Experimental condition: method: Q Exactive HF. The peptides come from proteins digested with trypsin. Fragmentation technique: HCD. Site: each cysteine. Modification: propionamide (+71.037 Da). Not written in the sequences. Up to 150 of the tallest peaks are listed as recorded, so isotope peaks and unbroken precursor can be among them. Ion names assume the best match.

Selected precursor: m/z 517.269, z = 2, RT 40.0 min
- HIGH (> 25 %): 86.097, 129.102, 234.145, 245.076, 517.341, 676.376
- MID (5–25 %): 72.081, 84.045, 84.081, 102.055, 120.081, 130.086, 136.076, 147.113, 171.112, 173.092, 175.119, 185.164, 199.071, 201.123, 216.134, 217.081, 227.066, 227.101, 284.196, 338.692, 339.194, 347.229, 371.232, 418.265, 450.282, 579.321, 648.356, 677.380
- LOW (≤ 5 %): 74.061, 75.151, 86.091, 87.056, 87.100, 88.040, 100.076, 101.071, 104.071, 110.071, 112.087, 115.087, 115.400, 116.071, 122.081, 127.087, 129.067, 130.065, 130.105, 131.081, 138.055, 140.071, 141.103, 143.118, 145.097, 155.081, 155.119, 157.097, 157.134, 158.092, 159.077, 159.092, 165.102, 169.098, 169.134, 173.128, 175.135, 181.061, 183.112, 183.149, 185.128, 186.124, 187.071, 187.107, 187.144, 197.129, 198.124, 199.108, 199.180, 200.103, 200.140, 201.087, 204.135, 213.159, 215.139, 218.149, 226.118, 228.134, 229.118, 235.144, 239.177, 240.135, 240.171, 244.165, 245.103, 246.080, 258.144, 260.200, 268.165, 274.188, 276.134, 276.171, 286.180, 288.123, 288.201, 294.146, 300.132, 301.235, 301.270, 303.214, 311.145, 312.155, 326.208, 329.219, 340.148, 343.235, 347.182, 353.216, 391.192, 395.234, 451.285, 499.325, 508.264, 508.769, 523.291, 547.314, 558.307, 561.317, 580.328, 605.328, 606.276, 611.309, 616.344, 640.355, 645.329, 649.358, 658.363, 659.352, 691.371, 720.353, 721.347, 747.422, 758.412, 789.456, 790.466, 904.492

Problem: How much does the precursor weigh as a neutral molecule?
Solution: Take the m/z, subtract 1.00728, multiply what remains by 2, and you get 1032.523 Da.

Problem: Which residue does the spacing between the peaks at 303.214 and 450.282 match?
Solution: Between the peaks lies a gap of 147.068, matching phenylalanine (F), for which the residue mass is 147.068.

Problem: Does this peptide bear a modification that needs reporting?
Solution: Modifications to report: none.

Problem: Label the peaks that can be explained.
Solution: 175.119 -> y1 +R, 303.214 -> y2 +K, 450.282 -> y3 +F, 579.321 -> y4 +E, 676.376 -> y5 +P, 338.692 -> y5²⁺, 789.456 -> y6 +L, 395.234 -> y6²⁺, 904.492 -> y7 +D, 245.076 -> b2 +ED, 158.092 -> y1-NH3, 561.317 -> y4-H2O, 658.363 -> y5-H2O, 659.352 -> y5-NH3, 227.066 -> b2-H2O, 340.148 -> b3-H2O, 102.055 -> a1, 217.081 -> a2, 508.264 -> prec-H2O²⁺, 199.108 -> int(PE-CO), 201.123 -> int(DL-CO), 227.101 -> int(PE), 229.118 -> int(DL), 276.171 -> int(FK), 84.045 -> Imm-E-H2O, 84.081 -> Imm-K-NH3, 86.097 -> Imm-L/I, 88.040 -> Imm-D, 112.087 -> Imm-R-NH3, 120.081 -> Imm-F, 87.100 -> Imm-L/I+i, 246.080 -> b2+i, 339.194 -> y5²⁺+i, 451.285 -> y3+i, 508.769 -> prec-H2O²⁺+i, 580.328 -> y4+i, 677.380 -> y5+i, 790.466 -> y6+i

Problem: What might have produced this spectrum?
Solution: EDLPEFKR (0.99)